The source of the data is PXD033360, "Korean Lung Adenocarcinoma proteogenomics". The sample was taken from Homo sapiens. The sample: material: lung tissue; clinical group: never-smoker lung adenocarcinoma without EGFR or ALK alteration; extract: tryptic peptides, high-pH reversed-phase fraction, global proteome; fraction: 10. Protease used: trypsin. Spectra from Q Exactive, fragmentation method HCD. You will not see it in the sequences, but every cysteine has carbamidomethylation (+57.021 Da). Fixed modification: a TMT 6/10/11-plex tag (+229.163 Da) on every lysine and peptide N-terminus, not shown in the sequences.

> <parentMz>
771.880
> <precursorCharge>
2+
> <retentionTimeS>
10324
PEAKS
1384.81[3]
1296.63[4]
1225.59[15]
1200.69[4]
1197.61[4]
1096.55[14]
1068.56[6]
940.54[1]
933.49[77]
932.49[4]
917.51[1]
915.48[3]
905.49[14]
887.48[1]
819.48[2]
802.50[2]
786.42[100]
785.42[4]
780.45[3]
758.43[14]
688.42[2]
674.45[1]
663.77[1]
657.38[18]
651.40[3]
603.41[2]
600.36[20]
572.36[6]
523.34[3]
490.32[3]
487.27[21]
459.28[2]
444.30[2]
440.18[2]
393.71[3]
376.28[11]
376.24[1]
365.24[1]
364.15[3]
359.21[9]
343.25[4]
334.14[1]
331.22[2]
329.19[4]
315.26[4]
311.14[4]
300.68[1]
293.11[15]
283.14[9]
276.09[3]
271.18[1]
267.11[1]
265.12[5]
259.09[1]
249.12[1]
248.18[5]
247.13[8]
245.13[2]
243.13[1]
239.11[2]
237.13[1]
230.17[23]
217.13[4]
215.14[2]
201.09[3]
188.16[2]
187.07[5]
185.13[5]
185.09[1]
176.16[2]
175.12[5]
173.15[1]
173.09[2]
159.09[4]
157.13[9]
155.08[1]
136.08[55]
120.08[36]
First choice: EQLGEFYEALD
Posterior probability: 99%
Chemical formula: C67[13C]4H104N13[15N]O24; Bonds covered: 9 of 10; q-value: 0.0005; Observed mass: 1541.745 Da; Peptide ends: one end was not made by the enzyme; Stretches of unproven order: L10-D11
Ion assignments: [(120.08, "Imm-F"), (136.08, "Imm-Y"), (157.13, "int. AL-CO"), (173.09, "int. EA-CO"), (185.13, "int. AL"), (187.07, "int. GE"), (201.09, "int. EA"), (230.17, "intact tag"), (247.13, "y2"), (265.12, "int. YE-CO"), (283.14, "int. FY-CO"), (293.11, "int. YE"), (311.14, "int. FY"), (331.22, "a1"), (334.14, "int. GEF"), (359.21, "b1"), (364.15, "int. YEA"), (440.18, "int. EFY"), (459.28, "a2"), (487.27, "b2"), (572.36, "a3"), (600.36, "b3"), (657.38, "b4"), (758.43, "a5"), (786.42, "b5"), (905.49, "a6"), (915.48, "b6-H2O"), (933.49, "b6"), (1068.56, "a7"), (1096.55, "b7"), (1197.61, "a8"), (1225.59, "b8"), (1296.63, "b9")]